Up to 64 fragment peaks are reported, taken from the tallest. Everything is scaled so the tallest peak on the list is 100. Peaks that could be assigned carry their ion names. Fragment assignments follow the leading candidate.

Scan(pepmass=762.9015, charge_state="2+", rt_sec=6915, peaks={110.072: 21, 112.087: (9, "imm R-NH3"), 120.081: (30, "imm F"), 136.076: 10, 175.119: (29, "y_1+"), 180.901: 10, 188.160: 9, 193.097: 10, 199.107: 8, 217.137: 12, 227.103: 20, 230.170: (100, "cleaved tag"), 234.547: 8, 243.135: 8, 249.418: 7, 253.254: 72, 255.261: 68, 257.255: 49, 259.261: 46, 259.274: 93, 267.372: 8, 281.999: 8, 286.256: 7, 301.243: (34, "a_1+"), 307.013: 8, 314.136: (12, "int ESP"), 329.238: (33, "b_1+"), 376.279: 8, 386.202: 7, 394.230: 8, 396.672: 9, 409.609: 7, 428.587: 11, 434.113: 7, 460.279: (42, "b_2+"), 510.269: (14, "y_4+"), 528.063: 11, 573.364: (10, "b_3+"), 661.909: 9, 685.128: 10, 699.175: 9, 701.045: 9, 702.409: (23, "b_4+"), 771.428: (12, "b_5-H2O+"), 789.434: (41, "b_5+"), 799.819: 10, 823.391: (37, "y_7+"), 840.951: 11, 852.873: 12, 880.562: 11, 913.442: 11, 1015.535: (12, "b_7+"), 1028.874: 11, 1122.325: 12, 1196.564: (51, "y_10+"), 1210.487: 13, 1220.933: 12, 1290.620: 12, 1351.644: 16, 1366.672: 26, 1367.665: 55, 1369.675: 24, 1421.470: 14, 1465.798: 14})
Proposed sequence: [TMT6plex]-VMIESPEFTSR (99%)
Molecular formula: C64[13C]4H110N15[15N]O21S | Precursor error: +1.8 ppm | Intensity explained: 36% | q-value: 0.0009 | Protein: CYRIA/CYRIB Rac1 binding domain-containing protein (MGAL_10B050588, A0A8B6FTK4) | Neutral mass: 1523.788 Da | Residues whose order the peaks leave open: P6-E7, F8-S10

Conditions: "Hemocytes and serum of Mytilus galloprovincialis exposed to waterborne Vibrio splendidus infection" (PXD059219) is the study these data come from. The biological material was derived from Mytilus galloprovincialis. Sample details: run type: fraction series; material: hemocytes; tmt mix: 5 control and 5 Vibrio splendidus infected pools; fraction: high pH fraction 4. Proteins were subjected to digestion with trypsin. Acquisition was done on LTQ Orbitrap Elite.